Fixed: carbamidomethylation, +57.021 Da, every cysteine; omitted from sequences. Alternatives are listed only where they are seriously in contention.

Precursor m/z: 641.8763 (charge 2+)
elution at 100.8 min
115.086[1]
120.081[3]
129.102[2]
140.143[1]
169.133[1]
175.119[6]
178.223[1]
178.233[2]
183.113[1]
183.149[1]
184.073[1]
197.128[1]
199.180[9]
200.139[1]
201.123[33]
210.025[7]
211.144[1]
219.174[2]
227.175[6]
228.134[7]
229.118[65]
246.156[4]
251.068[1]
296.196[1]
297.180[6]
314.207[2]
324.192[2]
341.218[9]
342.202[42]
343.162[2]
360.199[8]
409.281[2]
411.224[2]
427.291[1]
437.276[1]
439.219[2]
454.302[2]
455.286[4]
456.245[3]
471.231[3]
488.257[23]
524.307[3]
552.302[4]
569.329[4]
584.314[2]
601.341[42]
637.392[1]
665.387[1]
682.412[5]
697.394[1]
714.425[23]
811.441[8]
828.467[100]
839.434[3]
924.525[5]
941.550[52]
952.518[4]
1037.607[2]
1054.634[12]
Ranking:
1. DLLINLLQNAR, probability 99%
Modifications: none
Chemical formula: C56H99N17O17
Monoisotopic mass: 1281.7405 Da
Error: -1.9 ppm
Observed mass: 1281.738 Da
Fragment assignments:
ion	m/z
y1	175.119
y2	246.156
y3	360.199
y4	488.257
y5	601.341
y6	714.425
y7	828.467
y8	941.550
y9	1054.634
b2	229.118
b3	342.202
b4	455.286
b5	569.329
b6	682.412
b9	1037.607
y4-NH3	471.231
y5-NH3	584.314
y6-NH3	697.394
y7-NH3	811.441
y8-NH3	924.525
b3-H2O	324.192
b4-H2O	437.276
b5-NH3	552.302
b6-NH3	665.387
a2	201.123
a3	314.207
a4	427.291
LL-CO internal	199.180
IN-CO internal	200.139
LL internal	227.175
IN internal	228.134
LIN internal	341.218
LLIN internal	454.302

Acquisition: Organism of origin: Magallana hongkongensis. Protein cleavage by trypsin. The measurements used Orbitrap Fusion Lumos as the mass spectrometer and HCD for fragmentation.